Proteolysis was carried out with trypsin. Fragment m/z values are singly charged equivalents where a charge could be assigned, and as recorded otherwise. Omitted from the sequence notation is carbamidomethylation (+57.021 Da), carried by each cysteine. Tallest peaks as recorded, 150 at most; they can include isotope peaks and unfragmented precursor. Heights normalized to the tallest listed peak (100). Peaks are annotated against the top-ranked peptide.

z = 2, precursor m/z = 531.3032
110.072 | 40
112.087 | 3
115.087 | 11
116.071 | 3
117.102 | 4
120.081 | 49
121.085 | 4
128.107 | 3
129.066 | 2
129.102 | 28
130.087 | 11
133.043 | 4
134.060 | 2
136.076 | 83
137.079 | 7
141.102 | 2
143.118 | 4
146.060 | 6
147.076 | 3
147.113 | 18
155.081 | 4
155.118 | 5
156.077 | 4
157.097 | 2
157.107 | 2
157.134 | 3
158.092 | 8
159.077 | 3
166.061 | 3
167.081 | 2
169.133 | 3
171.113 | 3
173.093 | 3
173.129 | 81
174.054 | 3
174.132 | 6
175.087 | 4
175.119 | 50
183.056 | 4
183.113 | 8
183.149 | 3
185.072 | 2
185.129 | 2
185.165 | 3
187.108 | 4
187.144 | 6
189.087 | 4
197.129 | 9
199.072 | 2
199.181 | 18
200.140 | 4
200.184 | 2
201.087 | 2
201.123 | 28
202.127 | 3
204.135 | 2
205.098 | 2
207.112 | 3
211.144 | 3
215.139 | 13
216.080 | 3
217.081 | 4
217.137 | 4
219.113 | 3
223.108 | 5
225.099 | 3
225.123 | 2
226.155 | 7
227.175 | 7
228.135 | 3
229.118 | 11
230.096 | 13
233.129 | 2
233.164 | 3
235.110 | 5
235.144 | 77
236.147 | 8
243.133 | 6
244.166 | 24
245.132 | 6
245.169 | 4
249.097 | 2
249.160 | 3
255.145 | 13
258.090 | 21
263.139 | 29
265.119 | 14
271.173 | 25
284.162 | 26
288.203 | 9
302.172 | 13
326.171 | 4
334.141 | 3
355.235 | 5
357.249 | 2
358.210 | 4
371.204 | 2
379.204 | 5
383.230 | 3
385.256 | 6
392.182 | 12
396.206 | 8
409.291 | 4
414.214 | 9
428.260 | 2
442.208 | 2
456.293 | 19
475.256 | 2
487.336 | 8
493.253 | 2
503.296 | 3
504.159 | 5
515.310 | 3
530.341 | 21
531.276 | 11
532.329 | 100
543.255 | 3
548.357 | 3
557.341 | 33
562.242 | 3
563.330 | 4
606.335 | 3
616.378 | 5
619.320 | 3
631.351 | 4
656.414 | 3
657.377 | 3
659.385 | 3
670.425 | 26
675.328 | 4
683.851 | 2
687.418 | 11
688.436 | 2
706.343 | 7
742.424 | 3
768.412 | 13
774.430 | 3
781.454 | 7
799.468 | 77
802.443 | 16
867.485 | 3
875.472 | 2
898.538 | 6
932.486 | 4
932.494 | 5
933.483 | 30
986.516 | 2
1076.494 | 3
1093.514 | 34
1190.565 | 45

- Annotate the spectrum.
  R-NH3 immonium 112.087, Y immonium 136.076, Y immonium+i 137.079, y1-H2O 157.107, y1-NH3 158.092, y1 175.119, a2 235.144, a2+i 236.147, b2-H2O 245.132, y2-NH3 255.145, b2 263.139, int. TALP 383.230, y3 385.256, b3 392.182, y4 456.293, y5 557.341, y6 670.425, y7-H2O 781.454, y7 799.468, y8 898.538

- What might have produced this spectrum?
  YVEITALPR [0.99]

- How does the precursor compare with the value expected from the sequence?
  The m/z should be 531.3031 in theory, so the error is +0.1 ppm.

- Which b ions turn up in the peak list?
  b2 and b3.

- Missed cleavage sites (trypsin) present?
  Zero missed sites.

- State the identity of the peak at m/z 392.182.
  m/z 392.182 is assigned as b3, that is, the first 3 residues (YVE), charge 1+.